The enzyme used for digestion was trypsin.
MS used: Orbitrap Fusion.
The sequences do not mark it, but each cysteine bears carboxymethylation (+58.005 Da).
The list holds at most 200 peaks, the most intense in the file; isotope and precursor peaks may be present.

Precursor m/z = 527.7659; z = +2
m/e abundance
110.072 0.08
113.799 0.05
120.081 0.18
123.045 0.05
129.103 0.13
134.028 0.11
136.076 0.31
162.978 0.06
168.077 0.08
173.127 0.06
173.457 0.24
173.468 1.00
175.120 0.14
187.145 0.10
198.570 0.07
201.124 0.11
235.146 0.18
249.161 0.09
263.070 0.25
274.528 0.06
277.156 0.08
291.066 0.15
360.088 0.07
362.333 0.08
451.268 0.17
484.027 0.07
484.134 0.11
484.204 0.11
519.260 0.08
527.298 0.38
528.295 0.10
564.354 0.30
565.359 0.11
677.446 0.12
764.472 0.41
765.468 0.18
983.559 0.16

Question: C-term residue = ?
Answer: Arginine, written R.

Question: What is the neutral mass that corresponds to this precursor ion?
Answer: 1053.517 Da, from (m/z − 1.00728) × 2.

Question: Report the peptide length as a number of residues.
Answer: 8 residues in total.

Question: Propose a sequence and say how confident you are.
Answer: CESLLYLR (confidence 0.99)

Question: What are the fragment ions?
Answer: 764.472 (y6), 136.076 (immonium Y), 564.354 (y4), 263.070 (a2), 451.268 (y3), 291.066 (b2), 175.120 (y1), 201.124 (SL internal), 134.028 (a1), 565.359 (y4 isotope), 249.161 (LY-CO internal), 277.156 (LY internal), 519.260 (parent-NH3++), 360.088 (b3-H2O)

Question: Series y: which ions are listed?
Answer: y1, y3, y4 and y6.

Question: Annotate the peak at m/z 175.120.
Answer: The peak at m/z 175.120 is the ion y1, which here means the last residue (R), charge 1+.

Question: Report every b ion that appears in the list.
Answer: b2.

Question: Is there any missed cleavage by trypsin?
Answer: Count: 0.